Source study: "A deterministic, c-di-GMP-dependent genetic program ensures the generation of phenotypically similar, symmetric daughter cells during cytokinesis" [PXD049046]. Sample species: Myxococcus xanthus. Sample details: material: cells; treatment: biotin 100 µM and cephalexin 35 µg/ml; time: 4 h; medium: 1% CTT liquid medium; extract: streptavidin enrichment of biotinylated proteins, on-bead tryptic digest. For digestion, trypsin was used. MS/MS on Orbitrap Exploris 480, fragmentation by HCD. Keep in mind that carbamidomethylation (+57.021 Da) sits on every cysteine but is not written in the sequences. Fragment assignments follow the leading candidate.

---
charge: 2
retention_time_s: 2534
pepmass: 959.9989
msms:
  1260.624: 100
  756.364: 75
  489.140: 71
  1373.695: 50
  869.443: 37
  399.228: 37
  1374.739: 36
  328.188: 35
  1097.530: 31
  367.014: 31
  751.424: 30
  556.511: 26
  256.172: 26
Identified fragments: 328.188: b3, 399.228: b4, 756.364: y7, 869.443: y8, 1260.624: y11, 1373.695: y12
ID: LDVAFLYDLLGASQEHK, probability 90%
PTMs: none; Molecular formula: C88H135N21O27; Calculated mass: 1917.9836 Da; Precursor mass error: -0.2 ppm; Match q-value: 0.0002; Measured neutral mass: 1917.983 Da